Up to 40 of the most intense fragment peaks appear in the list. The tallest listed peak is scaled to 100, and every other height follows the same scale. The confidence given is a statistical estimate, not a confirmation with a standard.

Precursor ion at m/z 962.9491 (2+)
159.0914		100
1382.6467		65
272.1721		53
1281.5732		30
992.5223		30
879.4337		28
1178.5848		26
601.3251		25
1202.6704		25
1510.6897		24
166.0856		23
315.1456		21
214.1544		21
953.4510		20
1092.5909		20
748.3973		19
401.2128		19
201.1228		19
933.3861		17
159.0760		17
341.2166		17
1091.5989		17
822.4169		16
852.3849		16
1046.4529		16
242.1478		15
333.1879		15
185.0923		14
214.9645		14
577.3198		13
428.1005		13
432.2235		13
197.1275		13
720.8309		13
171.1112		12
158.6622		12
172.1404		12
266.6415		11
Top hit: DLWQTCGELMFSLEPR
Certainty: 0.99
Next best: nothing close
Modified residues: none; Chemical formula: C85H129N21O26S2; Theoretical neutral mass: 1923.8859 Da; Share of listed intensity explained: 58%; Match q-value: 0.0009; Order not fixed by the main ion series: D1-W3, G7-E8, S12-L13, P15-R16
Matched peaks:
159.0914		100 immonium W
1382.6467		65 y12
272.1721		53 y2
1281.5732		30 y11
992.5223		30 y8
879.4337		28 y7
1178.5848		26 y10
601.3251		25 y5
1202.6704		25 n/a
1510.6897		24 y13
166.0856		23 n/a
315.1456		21 internal WQ
214.1544		21 n/a
953.4510		20 n/a
1092.5909		20 n/a
748.3973		19 y6
401.2128		19 y3
201.1228		19 a2
933.3861		17 b8
159.0760		17 n/a
341.2166		17 n/a
1091.5989		17 n/a
822.4169		16 n/a
852.3849		16 n/a
1046.4529		16 b9
242.1478		15 n/a
333.1879		15 n/a
185.0923		14 n/a
214.9645		14 n/a
577.3198		13 n/a
428.1005		13 n/a
432.2235		13 n/a
197.1275		13 n/a
720.8309		13 n/a
171.1112		12 n/a
158.6622		12 n/a
172.1404		12 n/a
266.6415		11 n/a

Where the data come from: Material from Cricetulus griseus was analysed. Recorded for this sample: strain: CHO-K1 (monoclonal antibody producing); material: cells; medium: SFM-II; treatment: 37 °C (no shift). The proteins had been digested by trypsin. Data were collected with HCD fragmentation on Orbitrap Eclipse.